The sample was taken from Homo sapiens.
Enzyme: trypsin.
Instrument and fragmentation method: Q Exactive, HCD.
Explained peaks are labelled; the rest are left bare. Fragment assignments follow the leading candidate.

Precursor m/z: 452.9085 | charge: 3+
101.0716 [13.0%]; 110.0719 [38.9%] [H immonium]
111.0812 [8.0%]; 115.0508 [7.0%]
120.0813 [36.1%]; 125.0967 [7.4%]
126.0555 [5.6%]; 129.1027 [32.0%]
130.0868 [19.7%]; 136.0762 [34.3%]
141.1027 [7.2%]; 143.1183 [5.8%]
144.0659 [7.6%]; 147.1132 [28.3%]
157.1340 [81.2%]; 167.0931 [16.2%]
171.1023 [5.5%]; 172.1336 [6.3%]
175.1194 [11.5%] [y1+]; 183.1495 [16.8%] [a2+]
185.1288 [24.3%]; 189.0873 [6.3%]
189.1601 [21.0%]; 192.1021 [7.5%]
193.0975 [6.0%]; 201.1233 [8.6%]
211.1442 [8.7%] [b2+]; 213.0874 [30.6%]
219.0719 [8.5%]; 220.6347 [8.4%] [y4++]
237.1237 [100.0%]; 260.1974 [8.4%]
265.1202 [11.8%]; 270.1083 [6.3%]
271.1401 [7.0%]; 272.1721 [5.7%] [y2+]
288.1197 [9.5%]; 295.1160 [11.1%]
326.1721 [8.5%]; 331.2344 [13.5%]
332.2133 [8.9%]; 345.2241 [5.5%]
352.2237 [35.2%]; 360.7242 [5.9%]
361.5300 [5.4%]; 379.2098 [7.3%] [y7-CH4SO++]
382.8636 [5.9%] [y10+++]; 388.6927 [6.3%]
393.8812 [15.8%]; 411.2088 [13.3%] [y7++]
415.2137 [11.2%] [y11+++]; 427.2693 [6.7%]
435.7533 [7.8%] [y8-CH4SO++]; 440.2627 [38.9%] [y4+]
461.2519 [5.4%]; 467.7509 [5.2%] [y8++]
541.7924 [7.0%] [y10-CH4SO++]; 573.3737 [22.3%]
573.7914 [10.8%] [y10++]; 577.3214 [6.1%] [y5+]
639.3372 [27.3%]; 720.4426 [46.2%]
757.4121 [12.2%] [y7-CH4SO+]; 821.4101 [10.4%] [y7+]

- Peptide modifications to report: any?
  Affirmative: oxidation on M7.

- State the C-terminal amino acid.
  Arginine, R.

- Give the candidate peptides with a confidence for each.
  IPPDLPM[Oxidation]HPAPR
Confidence: very strong